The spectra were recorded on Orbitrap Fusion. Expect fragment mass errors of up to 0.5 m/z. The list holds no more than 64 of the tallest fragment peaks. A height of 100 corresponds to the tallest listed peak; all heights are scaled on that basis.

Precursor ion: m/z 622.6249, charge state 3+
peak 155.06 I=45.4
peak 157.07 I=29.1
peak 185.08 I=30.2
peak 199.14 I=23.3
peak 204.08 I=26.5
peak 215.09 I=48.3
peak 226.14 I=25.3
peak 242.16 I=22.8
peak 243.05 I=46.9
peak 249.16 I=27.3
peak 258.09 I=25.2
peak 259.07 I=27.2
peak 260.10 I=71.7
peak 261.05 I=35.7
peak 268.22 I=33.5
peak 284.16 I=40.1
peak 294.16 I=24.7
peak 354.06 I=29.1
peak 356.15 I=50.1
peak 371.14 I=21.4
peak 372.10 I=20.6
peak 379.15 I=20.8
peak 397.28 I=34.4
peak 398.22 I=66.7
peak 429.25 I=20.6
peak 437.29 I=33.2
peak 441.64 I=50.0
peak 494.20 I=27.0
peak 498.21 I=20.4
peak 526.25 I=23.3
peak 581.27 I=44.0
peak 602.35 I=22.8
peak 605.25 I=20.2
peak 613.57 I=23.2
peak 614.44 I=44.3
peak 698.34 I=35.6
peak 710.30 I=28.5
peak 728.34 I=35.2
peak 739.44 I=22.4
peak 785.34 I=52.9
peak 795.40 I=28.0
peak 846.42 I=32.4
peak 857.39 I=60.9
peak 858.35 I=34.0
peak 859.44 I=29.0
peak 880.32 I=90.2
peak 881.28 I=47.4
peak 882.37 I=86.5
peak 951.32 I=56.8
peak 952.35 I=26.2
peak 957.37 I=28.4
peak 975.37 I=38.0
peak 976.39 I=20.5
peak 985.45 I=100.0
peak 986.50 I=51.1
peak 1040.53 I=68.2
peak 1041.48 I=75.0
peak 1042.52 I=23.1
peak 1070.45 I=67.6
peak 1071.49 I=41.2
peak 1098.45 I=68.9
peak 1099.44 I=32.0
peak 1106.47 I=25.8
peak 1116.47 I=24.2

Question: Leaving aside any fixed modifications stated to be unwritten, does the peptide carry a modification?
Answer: Yes. To report: a heavy SILAC label on K9 and a heavy SILAC label on K16.

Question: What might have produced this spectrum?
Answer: MQEIEEMEK(+8)ESGPGQK(+8)
ID confidence: 0.99
Other possibilities: none close

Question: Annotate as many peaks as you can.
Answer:
y1 155.06
b2-H2O 242.16
b2 260.10
b3-H2O 371.14
y4 437.29
y5 494.20
y6 581.27
y7 710.30
y13++ 739.44
y8 846.42
y9 975.37
y9 13C 976.39
y10 1106.47

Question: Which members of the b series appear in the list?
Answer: b2.

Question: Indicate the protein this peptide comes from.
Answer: SRSF protein kinase 1 (SRPK1, Q96SB4), residues 286 to 301.

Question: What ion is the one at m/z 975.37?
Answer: Peak m/z 975.37 -> y9: the last 9 residues (EKESGPGQK), charge 1+.

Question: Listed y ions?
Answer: y1, y4, y5, y6, y7, y8, y9, y10 and y13.